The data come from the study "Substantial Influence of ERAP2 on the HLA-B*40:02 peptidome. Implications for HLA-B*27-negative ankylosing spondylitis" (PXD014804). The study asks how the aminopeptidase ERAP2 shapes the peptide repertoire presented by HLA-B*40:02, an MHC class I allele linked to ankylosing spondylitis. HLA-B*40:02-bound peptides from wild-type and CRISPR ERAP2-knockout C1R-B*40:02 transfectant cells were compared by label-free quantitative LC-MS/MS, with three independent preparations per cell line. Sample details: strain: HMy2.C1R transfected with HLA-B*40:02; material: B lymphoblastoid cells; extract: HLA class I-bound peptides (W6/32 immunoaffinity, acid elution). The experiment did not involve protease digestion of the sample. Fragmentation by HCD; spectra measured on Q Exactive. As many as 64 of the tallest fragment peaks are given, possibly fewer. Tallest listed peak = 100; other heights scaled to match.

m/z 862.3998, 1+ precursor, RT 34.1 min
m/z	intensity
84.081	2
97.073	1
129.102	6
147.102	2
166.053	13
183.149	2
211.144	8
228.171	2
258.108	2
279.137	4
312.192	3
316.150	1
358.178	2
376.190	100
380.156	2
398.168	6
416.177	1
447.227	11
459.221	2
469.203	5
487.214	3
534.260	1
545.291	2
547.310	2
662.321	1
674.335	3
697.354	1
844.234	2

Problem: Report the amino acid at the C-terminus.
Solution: Methionine (M)

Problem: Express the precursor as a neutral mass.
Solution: A neutral mass of 861.393 Da follows from (m/z − 1.00728) × 1.

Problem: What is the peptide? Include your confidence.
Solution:
* AEGASAPLM[+15.9949] [near certain, 99%]

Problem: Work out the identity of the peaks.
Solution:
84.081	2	?
97.073	1	?
129.102	6	?
147.102	2	?
166.053	13	y(1)
183.149	2	PL-CO internal
211.144	8	PL internal
228.171	2	?
258.108	2	b(3)
279.137	4	y(2)
312.192	3	y(3)-CH4SO
316.150	1	?
358.178	2	y(3)-H2O
376.190	100	y(3)
380.156	2	?
398.168	6	b(5)-H2O
416.177	1	b(5)
447.227	11	y(4)
459.221	2	a(6)
469.203	5	b(6)-H2O
487.214	3	b(6)
534.260	1	y(5)
545.291	2	?
547.310	2	?
662.321	1	y(7)
674.335	3	?
697.354	1	b(8)
844.234	2	?

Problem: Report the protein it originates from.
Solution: Junction plakoglobin (JUP, P14923), residues 623 to 631.

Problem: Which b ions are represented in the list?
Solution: b3, b5, b6 and b8.

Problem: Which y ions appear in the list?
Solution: y1, y2, y3, y4, y5 and y7.

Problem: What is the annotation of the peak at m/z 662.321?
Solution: m/z 662.321 is assigned as y(7), that is, the last 7 residues (GASAPLM), charge 1+.